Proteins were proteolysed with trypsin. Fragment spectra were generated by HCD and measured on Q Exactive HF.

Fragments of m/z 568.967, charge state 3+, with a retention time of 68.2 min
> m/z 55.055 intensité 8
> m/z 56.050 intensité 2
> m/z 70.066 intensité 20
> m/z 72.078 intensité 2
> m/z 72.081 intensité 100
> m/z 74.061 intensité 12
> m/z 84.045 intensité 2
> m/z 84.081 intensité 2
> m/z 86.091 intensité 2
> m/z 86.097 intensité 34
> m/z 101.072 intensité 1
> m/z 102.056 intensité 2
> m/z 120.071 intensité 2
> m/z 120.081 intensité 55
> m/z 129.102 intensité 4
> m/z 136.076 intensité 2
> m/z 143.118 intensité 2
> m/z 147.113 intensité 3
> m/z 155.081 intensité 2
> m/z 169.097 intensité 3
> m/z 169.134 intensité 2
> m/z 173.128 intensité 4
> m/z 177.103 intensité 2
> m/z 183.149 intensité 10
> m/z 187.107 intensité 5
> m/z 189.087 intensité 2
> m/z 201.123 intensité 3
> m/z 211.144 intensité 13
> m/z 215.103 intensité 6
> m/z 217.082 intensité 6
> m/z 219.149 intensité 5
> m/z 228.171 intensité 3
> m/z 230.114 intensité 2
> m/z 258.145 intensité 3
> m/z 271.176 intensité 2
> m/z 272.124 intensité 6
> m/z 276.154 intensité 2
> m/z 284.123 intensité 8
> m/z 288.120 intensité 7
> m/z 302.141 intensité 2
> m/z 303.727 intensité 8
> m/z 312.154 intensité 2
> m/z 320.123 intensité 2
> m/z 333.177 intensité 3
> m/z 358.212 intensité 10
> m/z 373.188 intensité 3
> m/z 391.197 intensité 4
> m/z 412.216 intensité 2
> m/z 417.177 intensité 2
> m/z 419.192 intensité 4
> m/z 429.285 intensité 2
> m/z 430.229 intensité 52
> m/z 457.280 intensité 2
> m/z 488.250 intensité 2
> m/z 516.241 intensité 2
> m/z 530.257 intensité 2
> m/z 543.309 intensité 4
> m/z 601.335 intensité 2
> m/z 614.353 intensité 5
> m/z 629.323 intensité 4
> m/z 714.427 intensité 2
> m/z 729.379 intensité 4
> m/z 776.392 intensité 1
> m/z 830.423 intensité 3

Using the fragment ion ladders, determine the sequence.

In neutral form, the 3+ precursor at m/z 568.967 has a mass of 1703.879 Da.

y-ion series, C-terminus onward, starting at 19.018 (water plus a proton):
y1 147.113: +128.095 = K
y2 276.154: +129.041 = E
y3 333.177: +57.023 = G
y4 430.229: +97.052 = P
y5 543.309: +113.080 = L/I
y6 614.353: +71.044 = A
y7 729.379: +115.026 = D
y8 830.423: +101.044 = T
Remainder from the last y ion to MH+: 874.46 = an unassigned stretch

b series | from N-terminus | start H+ (1.007):
b2 215.103: +214.096 = possibly D + V
b3 272.124: +57.021 = G
b4 419.192: +147.068 = F
b5 516.241: +97.049 = P
b6 629.323: +113.082 = L/I
b7 776.392: +147.069 = F

b 776.392 plus y 830.423 differs from the neutral mass plus two protons by 99.08 = V

Together the steps give [214.096 Da]GFPLFVTDALPGEK, with each open stretch written as its mass. Each L may be isoleucine.

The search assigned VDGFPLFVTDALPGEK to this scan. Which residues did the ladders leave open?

214.096 Da is VD, whose residues add up to 214.095.
Its calculated mass is 1703.877 Da, and the precursor gives 1703.879.

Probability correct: 0.99
Assigned peaks: {"imm. P": 70.066, "imm. V": 72.081, "y1++": 74.061, "imm. E-H2O": 84.045, "imm. K-NH3": 84.081, "imm. L/I": 86.097, "imm. E": 102.056, "imm. F": 120.081, "y1-H2O": 129.102, "y1": 147.113, "internal PG": 155.081, "internal VT-CO": 173.128, "internal PL-CO": 183.149, "a2": 187.107, "internal TD-CO": 189.087, "internal VT": 201.123, "internal PL": 211.144, "b2": 215.103, "internal TD": 217.082, "y2-H2O": 258.145, "b3": 272.124, "y2": 276.154, "internal PGE": 284.123, "internal TDA": 288.120, "internal DGF": 320.123, "y3": 333.177, "internal FPL": 358.212, "a4": 391.197, "y4-H2O": 412.216, "internal DGFP": 417.177, "b4": 419.192, "y4": 430.229, "internal PLFV": 457.280, "a5": 488.250, "b5": 516.241, "y5": 543.309, "a6": 601.335, "y6": 614.353, "b6": 629.323, "y7": 729.379, "b7": 776.392, "y8": 830.423}